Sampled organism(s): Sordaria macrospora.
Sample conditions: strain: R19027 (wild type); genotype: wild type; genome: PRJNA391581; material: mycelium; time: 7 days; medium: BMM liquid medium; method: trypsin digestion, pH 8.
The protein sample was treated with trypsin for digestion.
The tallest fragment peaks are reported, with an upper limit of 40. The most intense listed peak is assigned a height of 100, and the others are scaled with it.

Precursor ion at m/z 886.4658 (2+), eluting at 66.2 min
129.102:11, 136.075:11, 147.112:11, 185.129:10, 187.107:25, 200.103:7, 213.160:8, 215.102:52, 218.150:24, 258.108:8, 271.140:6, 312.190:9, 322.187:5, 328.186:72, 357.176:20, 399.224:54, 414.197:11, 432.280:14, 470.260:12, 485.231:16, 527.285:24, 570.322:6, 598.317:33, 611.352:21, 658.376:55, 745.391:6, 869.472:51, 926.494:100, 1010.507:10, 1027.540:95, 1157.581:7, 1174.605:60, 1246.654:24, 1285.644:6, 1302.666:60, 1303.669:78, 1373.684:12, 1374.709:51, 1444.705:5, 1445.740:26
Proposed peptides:
1) DVIAAGAFTGPNPETIAK (secure)
Modifications: none | Share of listed intensity explained: 80% | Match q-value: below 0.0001 | Observed mass: 1770.917 Da
Peak identities: y1-H2O 129.102, y1 147.112, internal IA 185.129, a2 187.107, internal AAG 200.103, internal VI 213.160, b2 215.102, y2 218.150, internal AAGA 271.140, b3 328.186, b4 399.224, y4 432.280, b5 470.260, b6 527.285, a7 570.322, b7 598.317, y6 658.376, b8 745.391, y8 869.472, y9 926.494, y10-NH3 1010.507, y10 1027.540, y11-NH3 1157.581, y11 1174.605, y13-NH3 1285.644, y13 1302.666, y13+i 1303.669